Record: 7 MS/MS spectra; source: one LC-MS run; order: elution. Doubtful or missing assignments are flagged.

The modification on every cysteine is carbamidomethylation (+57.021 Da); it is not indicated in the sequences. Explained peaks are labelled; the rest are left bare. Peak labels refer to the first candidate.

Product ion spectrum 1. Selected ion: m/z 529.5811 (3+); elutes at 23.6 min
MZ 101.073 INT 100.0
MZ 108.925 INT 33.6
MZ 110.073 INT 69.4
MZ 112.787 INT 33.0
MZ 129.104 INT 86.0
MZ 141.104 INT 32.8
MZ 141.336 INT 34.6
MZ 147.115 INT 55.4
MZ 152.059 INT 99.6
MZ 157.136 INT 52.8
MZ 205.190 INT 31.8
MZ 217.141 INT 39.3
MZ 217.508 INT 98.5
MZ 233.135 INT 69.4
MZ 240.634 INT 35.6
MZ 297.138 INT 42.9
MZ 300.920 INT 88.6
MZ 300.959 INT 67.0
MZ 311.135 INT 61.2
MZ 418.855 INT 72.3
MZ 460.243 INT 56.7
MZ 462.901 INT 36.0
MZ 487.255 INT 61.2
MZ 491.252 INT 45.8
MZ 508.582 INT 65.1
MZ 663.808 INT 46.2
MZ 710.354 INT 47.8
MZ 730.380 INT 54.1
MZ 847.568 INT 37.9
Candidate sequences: unknown

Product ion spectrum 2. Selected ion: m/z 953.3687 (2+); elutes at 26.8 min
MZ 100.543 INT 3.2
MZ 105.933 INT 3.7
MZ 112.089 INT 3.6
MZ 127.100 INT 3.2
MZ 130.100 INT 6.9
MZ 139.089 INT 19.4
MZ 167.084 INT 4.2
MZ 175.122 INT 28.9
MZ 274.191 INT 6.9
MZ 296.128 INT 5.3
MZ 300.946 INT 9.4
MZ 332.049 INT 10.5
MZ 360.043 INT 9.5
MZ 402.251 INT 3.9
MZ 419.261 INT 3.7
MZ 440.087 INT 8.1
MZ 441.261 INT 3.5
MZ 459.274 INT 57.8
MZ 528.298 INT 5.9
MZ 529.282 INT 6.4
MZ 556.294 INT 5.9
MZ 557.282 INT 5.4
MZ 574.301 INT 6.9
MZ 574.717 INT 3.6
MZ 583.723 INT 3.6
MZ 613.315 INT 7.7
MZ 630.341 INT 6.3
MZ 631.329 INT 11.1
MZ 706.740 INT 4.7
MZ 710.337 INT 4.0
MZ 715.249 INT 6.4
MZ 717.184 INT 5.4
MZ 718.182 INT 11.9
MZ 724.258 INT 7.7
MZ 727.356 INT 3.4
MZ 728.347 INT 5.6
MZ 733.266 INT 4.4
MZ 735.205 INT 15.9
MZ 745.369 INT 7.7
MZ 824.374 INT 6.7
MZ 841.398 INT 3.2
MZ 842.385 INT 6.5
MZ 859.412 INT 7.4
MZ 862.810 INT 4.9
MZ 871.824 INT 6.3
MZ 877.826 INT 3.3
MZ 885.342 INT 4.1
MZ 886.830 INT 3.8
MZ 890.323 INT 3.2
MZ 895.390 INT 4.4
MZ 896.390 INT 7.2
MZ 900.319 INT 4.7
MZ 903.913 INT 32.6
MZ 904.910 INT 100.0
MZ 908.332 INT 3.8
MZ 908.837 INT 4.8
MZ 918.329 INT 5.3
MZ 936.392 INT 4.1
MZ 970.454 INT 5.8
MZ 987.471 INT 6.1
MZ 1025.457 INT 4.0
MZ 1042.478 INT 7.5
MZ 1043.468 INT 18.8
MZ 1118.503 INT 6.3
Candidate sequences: no confident match

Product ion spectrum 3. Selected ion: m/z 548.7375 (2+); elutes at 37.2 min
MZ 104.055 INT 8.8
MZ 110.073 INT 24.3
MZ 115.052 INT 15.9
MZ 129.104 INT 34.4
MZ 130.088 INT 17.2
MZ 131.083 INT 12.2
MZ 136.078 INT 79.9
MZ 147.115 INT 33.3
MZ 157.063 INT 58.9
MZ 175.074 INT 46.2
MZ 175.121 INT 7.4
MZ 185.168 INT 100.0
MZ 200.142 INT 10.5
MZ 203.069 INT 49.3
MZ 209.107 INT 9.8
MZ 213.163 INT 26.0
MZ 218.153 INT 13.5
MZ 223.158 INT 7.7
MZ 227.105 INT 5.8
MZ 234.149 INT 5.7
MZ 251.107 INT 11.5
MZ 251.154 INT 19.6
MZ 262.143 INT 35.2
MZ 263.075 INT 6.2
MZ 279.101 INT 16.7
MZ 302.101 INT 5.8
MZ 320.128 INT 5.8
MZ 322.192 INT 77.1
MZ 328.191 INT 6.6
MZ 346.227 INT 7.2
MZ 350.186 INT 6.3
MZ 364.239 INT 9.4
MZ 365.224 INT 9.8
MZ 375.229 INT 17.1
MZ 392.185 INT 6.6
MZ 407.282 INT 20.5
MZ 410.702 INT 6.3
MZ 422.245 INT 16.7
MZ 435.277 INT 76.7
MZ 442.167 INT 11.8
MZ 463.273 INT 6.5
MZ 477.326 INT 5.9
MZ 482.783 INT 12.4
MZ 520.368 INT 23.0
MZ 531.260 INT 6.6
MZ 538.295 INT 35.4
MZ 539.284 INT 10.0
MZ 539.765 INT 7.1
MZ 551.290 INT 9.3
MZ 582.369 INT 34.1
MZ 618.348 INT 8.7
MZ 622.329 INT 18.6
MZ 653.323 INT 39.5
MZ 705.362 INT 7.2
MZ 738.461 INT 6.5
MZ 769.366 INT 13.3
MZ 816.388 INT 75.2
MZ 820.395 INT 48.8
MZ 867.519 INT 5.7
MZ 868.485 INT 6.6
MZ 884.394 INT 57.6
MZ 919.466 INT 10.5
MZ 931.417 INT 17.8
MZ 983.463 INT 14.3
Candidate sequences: unknown

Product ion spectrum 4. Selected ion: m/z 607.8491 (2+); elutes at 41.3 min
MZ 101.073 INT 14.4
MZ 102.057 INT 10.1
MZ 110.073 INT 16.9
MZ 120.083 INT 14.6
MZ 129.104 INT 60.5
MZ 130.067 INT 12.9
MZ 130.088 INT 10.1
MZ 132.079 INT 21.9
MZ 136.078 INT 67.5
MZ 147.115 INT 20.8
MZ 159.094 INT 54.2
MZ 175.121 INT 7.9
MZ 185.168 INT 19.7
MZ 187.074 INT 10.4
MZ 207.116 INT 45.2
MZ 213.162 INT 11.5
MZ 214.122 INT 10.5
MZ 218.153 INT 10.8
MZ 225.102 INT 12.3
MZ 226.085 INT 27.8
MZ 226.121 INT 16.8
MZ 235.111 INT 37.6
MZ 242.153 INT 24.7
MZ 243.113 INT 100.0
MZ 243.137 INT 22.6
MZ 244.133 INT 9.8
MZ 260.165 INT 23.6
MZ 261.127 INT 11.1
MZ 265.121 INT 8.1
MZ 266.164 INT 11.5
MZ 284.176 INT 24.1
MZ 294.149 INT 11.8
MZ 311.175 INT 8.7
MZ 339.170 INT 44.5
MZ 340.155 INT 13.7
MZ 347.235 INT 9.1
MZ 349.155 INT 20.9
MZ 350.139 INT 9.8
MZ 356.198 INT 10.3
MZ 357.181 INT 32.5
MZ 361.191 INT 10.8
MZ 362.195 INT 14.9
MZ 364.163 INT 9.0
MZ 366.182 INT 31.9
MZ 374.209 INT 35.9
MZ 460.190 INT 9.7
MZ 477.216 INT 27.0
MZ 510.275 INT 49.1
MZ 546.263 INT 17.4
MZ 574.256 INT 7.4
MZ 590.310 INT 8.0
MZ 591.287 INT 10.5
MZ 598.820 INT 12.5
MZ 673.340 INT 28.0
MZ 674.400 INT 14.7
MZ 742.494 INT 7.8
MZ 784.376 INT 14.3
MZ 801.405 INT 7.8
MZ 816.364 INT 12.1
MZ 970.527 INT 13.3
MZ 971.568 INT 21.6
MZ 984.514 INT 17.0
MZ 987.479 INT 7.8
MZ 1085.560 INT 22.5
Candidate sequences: not identified

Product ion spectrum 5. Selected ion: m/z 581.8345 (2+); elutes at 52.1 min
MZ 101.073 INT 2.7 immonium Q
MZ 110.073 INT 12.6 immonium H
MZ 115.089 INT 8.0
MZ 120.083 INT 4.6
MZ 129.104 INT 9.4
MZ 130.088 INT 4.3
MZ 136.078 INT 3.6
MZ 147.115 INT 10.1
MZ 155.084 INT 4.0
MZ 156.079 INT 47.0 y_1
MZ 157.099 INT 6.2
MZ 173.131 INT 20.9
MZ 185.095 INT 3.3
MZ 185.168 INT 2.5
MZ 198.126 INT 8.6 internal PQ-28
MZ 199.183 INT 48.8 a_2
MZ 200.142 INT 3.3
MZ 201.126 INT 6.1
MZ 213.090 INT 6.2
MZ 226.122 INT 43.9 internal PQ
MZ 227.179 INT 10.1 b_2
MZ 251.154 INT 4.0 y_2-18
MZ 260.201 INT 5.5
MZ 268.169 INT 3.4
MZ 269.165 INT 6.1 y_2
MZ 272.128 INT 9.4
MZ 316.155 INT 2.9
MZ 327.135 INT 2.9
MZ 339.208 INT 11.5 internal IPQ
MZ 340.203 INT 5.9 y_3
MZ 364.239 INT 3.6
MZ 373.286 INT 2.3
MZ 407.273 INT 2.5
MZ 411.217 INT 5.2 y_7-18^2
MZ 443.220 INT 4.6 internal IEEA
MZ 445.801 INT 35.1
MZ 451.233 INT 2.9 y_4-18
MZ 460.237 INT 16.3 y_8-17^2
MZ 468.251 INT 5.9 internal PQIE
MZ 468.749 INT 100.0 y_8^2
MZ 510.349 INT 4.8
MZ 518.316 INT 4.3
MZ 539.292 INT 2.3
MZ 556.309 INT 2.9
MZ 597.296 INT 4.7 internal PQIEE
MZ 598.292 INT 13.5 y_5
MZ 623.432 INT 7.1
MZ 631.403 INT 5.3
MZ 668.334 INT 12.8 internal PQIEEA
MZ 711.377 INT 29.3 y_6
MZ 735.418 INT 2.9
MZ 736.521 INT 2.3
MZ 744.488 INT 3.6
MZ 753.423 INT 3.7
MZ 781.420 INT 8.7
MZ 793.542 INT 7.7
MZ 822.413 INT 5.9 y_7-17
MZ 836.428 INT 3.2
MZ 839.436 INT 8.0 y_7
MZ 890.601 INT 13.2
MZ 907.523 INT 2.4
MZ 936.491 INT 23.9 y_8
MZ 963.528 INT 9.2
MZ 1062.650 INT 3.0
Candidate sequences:
1. LIPQIEEALH, very high

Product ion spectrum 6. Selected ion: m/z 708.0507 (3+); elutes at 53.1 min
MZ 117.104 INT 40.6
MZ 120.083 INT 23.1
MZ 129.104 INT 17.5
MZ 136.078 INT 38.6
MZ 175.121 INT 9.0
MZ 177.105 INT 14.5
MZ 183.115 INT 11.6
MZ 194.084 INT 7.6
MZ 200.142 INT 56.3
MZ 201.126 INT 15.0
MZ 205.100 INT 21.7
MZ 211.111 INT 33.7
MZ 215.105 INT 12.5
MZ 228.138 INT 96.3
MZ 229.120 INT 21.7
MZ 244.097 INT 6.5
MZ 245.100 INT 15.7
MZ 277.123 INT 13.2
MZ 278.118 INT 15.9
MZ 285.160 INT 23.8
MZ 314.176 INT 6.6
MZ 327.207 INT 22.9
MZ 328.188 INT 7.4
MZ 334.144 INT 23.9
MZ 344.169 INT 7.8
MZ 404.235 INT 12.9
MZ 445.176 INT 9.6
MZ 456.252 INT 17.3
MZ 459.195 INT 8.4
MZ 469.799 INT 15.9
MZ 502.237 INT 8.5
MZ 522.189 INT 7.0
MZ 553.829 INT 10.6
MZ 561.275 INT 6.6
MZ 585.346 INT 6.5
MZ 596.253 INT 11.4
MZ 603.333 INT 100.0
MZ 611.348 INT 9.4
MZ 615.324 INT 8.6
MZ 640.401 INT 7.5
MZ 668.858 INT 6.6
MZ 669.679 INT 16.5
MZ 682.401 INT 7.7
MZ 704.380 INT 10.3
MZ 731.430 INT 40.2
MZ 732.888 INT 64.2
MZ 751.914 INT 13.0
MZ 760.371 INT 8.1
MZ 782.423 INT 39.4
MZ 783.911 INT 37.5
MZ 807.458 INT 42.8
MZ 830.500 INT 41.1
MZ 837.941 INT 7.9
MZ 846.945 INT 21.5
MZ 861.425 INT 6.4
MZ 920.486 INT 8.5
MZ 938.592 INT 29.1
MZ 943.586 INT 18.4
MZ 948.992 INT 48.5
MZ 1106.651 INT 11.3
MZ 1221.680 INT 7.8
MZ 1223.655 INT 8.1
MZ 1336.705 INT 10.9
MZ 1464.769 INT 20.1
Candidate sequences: no reliable match

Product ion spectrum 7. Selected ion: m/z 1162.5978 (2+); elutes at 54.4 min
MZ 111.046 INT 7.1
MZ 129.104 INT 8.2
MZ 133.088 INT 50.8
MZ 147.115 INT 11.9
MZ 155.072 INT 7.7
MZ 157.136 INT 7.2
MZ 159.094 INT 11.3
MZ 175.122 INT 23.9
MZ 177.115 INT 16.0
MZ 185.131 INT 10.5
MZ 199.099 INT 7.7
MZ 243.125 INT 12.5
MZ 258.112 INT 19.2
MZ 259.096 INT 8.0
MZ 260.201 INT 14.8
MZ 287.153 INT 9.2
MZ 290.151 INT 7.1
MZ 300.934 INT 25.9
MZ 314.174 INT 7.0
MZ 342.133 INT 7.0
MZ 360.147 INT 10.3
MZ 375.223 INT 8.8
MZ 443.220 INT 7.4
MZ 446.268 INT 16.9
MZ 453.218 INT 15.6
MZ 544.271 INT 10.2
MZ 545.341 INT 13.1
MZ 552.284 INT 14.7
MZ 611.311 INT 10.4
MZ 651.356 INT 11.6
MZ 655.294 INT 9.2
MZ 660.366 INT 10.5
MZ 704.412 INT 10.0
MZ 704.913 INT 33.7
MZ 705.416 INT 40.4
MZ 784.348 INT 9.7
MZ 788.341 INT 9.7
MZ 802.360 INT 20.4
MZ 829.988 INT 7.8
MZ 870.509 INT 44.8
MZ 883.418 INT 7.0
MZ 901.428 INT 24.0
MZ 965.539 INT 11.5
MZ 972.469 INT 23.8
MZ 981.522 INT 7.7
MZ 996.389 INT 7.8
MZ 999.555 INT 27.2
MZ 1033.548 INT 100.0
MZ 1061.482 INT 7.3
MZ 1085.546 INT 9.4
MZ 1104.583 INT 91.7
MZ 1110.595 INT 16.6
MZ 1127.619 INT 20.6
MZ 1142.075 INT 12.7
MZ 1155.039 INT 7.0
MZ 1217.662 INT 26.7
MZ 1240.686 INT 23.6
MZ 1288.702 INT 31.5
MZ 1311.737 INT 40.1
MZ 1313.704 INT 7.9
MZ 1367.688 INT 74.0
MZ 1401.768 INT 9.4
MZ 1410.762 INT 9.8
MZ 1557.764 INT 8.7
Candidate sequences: none found

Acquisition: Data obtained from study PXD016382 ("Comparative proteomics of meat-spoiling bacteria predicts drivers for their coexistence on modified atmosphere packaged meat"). Experimental condition: material: bacterial cells; medium: meat simulation medium; time: exponential growth phase. Protease used: trypsin. Fragmentation was carried out by HCD, with Q Exactive HF-X as the instrument.